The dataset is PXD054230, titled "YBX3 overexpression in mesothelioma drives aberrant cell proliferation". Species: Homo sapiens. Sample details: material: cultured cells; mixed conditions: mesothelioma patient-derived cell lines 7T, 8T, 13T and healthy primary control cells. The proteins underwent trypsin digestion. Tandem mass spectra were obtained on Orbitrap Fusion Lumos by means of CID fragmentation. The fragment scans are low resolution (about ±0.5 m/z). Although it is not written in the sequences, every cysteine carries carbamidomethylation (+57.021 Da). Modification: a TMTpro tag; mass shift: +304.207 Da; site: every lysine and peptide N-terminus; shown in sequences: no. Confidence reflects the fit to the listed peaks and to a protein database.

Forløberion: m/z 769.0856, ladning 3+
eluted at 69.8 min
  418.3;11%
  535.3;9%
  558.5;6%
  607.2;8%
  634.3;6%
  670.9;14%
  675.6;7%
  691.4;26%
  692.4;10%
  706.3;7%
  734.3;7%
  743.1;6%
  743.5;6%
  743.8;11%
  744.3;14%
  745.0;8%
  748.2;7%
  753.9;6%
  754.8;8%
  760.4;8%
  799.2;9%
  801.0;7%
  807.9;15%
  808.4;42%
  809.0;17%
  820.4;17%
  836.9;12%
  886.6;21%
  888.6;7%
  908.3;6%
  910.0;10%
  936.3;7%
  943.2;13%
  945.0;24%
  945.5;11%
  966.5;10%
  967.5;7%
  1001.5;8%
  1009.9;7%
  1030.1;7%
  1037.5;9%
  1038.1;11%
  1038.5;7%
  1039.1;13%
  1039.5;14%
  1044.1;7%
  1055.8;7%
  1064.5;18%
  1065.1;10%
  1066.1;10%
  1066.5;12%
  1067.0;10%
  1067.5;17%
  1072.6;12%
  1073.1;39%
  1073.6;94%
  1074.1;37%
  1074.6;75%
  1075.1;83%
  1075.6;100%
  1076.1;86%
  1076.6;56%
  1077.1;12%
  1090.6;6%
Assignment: LGTDESKFNAVLCSR (0.90)
PTMs: only the fixed ones; Calculated monoisotopic mass: 2304.2393 Da; Precursor error: -1.9 ppm; Share of listed intensity explained: 18%; Backbone bonds with an ion: 9 of 14; Protein: Annexin A11 (ANXA11, P50995); Protein's organism: Homo sapiens; Observed mass: 2304.235 Da; Order not fixed by the main ion series: G2-D4, S6-K7, L12-S14
Peak assignments: 808.4 [y11++], 691.4 [b4], 820.4 [b5], 670.9 [b7++], 744.3 [b8++], 836.9 [b10++], 1066.5 [b14++], 418.3 [b1], 692.4 [b4 13C], 966.5 [y8], 535.3 [y4], 967.5 [y8 13C], 801.0 [b9++], 558.5 [b3-H2O], 634.3 [y5], 743.5 [y10++]